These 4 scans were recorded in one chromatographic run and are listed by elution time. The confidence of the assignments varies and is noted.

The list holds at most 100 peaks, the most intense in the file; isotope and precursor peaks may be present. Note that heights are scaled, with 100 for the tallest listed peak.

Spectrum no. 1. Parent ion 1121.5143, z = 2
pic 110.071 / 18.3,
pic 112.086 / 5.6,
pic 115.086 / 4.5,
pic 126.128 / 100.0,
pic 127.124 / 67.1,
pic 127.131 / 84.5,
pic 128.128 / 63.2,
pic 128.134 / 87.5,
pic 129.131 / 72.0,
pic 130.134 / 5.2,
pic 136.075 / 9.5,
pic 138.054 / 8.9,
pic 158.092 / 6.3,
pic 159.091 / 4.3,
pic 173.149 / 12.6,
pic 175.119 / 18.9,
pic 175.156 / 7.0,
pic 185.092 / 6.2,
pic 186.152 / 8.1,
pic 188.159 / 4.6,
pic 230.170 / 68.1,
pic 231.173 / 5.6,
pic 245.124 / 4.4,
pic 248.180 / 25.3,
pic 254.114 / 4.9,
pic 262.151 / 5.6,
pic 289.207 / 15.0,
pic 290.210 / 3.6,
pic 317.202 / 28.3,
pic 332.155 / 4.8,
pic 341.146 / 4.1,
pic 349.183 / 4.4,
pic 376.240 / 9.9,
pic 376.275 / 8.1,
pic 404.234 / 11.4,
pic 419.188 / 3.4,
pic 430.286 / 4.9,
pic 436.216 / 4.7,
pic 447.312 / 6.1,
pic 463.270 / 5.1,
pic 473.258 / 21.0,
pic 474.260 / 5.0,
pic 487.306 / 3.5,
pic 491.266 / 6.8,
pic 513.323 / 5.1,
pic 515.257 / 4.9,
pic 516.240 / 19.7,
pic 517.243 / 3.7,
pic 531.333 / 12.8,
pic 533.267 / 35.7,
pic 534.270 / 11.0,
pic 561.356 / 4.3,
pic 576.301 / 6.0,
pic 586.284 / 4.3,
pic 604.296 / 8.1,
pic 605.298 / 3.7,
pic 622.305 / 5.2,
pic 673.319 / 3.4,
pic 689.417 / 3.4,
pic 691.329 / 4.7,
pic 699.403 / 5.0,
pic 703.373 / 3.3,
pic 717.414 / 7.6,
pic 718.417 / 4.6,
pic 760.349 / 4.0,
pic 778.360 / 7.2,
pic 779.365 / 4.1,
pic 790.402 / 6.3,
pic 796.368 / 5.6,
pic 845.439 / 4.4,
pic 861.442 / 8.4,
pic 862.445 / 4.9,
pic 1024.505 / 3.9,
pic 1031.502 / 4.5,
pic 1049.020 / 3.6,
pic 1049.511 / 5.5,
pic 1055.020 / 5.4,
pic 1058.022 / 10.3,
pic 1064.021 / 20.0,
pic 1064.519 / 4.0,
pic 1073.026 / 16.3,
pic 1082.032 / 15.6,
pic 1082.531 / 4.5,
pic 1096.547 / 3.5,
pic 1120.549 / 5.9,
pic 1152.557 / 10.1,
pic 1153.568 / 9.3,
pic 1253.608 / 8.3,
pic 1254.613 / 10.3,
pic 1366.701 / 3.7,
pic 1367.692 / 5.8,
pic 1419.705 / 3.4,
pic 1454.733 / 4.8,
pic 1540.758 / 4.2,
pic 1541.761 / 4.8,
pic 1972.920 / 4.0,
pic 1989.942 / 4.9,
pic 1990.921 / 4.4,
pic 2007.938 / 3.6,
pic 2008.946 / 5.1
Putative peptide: [+229.1629]-SSSMS[+79.9663]SLTGAYASGIPSSSR
P(correct): 55%
Other contenders: [+229.1629]-SSSMSS[+79.9663]LTGAYASGIPSSSR, 35%; [+229.1629]-SSSMSSLT[+79.9663]GAYASGIPSSSR, 10%
The doubt is over which residue is modified.
Ions assigned for the first candidate: 112.09: Imm-R-17, 126.13: tag reporter, 127.12: tag reporter, 127.13: tag reporter, 128.13: tag reporter, 128.13: tag reporter, 129.13: tag reporter, 130.13: tag reporter, 136.08: Imm-Y, 158.09: y1-17, 175.12: y1, 230.17: cleaved tag, 231.17: cleaved tag+i, 245.12: y2-17, 262.15: y2, 289.21: a1, 290.21: a1+i, 317.20: b1, 332.16: y3-17, 349.18: y3, 376.24: a2, 404.23: b2, 419.19: y4-17, 436.22: y4, 463.27: a3, 473.26: b3-18, 474.26: b3-18+i, 491.27: b3, 515.26: y5-18, 516.24: y5-17, 517.24: y5-17+i, 533.27: y5, 534.27: y5+i, 604.30: b4-18, 605.30: b4-18+i, 622.31: b4, 691.33: b5-98, 703.37: y7, 778.36: b6-98, 779.37: b6-98+i, 790.40: y8, 861.44: y9, 862.45: y9+i, 1024.51: y10, 1049.51: b9-98, 1152.56: y12, 1153.57: y12+i, 1253.61: y13, 1254.61: y13+i, 1366.70: y14

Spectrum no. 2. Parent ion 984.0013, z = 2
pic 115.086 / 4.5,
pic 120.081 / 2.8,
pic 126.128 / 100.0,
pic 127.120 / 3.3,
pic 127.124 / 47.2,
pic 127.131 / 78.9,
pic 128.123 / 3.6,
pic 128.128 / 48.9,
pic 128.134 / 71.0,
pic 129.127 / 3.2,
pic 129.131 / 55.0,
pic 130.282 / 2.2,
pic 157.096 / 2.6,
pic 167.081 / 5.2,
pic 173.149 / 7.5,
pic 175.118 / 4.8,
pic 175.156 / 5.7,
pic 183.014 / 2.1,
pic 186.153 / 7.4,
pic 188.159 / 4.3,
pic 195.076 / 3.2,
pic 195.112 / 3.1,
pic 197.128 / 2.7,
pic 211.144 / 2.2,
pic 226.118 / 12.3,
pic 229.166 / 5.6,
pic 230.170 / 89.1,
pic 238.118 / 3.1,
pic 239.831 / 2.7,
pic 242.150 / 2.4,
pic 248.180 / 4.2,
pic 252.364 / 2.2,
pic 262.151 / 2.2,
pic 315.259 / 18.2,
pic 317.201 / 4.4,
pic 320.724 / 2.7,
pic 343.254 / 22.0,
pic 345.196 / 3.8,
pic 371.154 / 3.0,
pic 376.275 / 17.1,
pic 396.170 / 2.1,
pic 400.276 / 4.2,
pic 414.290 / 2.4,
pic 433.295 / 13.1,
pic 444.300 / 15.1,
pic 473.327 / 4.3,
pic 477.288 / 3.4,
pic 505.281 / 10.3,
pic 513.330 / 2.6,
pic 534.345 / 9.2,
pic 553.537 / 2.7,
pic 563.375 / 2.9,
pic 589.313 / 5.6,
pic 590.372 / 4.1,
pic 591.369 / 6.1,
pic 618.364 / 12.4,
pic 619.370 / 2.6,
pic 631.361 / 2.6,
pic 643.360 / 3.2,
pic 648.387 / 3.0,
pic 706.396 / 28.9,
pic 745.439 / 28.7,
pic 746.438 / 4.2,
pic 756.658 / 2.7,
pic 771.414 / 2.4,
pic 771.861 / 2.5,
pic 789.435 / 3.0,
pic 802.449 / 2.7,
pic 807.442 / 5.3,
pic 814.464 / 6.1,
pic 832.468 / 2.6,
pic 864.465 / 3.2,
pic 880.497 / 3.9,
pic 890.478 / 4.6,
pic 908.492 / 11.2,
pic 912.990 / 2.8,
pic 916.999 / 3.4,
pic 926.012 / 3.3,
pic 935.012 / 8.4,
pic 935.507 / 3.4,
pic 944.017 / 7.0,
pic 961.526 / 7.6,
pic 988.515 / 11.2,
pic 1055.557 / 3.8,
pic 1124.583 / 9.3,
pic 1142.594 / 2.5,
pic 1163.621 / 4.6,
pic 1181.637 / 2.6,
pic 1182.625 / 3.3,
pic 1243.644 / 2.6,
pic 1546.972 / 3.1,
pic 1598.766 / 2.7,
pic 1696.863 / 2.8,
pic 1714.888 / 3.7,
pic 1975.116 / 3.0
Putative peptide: [+229.1629]-LTFDTTFS[+79.9663]PNTGK[+229.1629]
P(correct): 99%
Ions assigned: 120.08: Imm-F, 126.13: tag reporter, 127.12: tag reporter, 127.12: tag reporter, 127.13: tag reporter, 128.12: tag reporter, 128.13: tag reporter, 128.13: tag reporter, 129.13: tag reporter, 129.13: tag reporter, 230.17: cleaved tag, 315.26: a1, 343.25: b1, 376.28: y1, 433.30: y2, 444.30: b2, 534.35: y3, 563.38: a3, 591.37: b3, 631.36: y4-17, 648.39: y4, 706.40: b4, 745.44: y5, 746.44: y5+i, 789.44: b5-18, 807.44: b5, 814.46: y6-98, 880.50: a6, 890.48: b6-18, 908.49: b6, 935.01: p-98^2, 935.51: p-98^2+i, 961.53: y7-98, 1055.56: b7, 1124.58: b8-98, 1163.62: y9-98

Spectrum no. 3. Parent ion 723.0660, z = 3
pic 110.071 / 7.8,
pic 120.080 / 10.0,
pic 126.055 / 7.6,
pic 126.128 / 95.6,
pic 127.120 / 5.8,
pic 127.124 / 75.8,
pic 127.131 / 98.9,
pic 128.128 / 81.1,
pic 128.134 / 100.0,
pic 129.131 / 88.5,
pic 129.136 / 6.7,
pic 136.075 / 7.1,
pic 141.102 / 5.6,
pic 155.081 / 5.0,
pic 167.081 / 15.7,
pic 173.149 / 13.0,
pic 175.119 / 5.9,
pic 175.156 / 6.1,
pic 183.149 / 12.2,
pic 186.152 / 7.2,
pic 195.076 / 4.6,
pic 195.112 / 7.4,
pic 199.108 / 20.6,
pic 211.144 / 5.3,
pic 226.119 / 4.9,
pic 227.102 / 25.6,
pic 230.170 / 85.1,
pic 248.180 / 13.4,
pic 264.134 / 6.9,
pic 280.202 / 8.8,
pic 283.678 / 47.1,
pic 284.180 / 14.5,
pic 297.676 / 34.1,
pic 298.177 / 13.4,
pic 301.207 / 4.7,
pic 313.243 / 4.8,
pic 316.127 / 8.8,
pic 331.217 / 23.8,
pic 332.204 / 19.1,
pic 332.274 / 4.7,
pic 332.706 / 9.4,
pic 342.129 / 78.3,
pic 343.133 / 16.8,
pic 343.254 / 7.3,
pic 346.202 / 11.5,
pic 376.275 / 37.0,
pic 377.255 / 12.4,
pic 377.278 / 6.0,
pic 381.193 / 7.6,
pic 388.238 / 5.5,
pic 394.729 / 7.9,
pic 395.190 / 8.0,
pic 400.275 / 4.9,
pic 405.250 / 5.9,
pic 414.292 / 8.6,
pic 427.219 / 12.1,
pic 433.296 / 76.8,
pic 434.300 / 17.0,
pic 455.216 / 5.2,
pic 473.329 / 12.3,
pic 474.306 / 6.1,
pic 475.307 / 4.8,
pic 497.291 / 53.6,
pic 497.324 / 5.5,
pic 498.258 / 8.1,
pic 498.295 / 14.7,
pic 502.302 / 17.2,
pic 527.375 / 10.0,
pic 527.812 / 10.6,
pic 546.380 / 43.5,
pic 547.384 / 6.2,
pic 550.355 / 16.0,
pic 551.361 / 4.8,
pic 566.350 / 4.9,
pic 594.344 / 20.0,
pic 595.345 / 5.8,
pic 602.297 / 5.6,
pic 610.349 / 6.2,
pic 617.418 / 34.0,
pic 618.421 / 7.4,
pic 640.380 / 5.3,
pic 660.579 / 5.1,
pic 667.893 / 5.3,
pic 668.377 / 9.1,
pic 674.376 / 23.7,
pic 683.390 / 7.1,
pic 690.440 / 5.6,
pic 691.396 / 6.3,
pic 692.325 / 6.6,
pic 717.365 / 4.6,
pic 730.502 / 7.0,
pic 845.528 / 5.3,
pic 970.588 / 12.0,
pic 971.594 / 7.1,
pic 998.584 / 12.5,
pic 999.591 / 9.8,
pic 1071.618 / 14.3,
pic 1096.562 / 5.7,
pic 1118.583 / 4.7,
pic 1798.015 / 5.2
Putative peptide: [+229.1629]-TPS[+79.9663]PPPPIPEDIALGK[+229.1629]
P(correct): 99%
Ions assigned: 126.13: tag reporter, 127.12: tag reporter, 127.12: tag reporter, 127.13: tag reporter, 128.13: tag reporter, 128.13: tag reporter, 129.13: tag reporter, 129.14: tag reporter, 230.17: cleaved tag, 331.22: b1, 342.13: internal PED, 343.13: internal PED+i, 376.28: y1, 377.28: y1+i, 400.28: a2, 405.25: internal PPPI, 433.30: y2, 434.30: y2+i, 455.22: internal IPED, 497.29: b3-98, 498.30: b3-98+i, 502.30: internal PPPPI, 546.38: y3, 547.38: y3+i, 594.34: b4-98, 595.35: b4-98+i, 617.42: y4, 618.42: y4+i, 691.40: b5-98, 692.33: b4, 730.50: y5, 845.53: y6, 998.58: b8-98, 999.59: b8-98+i, 1071.62: y8, 1096.56: b8

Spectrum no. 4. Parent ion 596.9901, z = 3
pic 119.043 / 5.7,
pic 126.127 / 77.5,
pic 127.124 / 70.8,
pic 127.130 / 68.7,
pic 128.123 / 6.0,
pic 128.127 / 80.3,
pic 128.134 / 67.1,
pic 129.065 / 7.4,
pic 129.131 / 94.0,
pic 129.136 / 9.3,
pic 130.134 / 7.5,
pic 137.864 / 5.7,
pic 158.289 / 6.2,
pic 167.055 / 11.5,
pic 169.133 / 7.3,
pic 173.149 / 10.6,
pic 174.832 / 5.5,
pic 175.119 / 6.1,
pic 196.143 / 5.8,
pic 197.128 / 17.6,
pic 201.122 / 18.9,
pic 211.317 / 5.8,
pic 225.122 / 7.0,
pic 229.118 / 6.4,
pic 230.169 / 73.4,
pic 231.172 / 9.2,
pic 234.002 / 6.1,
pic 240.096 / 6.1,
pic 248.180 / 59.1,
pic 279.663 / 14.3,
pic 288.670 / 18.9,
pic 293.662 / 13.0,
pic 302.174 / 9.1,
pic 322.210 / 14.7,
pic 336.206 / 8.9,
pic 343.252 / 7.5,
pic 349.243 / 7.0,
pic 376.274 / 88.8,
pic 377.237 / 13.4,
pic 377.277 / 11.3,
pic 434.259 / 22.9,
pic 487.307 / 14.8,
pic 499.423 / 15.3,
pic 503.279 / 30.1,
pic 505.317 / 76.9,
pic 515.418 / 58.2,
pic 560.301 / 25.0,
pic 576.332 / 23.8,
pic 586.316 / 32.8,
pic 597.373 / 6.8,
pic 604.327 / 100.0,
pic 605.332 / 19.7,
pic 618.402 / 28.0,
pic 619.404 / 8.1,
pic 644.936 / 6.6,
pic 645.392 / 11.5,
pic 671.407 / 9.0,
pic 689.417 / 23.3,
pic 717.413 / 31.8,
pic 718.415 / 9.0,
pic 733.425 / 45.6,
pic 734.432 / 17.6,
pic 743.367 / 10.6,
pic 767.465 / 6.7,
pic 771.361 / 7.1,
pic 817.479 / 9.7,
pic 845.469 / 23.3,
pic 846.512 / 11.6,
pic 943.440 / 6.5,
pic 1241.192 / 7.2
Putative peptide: [+229.1629]-FGS[+79.9663]TLQLDLEK[+229.1629]
P(correct): 80%
Other contenders: [+229.1629]-FGST[+79.9663]LQLDLEK[+229.1629], 20%
The doubt is over which residue is modified.
Ions assigned for the first candidate: 126.13: tag reporter, 127.12: tag reporter, 127.13: tag reporter, 128.12: tag reporter, 128.13: tag reporter, 128.13: tag reporter, 129.13: tag reporter, 129.14: tag reporter, 130.13: tag reporter, 201.12: internal LD-28, 229.12: internal LD, 230.17: cleaved tag, 231.17: cleaved tag+i, 349.24: a1, 376.27: y1, 377.24: b1, 377.28: y1+i, 434.26: b2, 487.31: y2-18, 503.28: b3-98, 505.32: y2, 604.33: b4-98, 605.33: b4-98+i, 618.40: y3, 619.40: y3+i, 717.41: b5-98, 718.42: b5-98+i, 733.43: y4, 734.43: y4+i, 845.47: b6-98, 846.51: y5, 943.44: b6

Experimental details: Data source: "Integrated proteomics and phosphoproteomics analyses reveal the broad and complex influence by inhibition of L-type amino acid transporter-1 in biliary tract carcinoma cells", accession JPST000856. The sample was obtained from Homo sapiens. Cleavage enzyme: trypsin. Instrument: Q Exactive.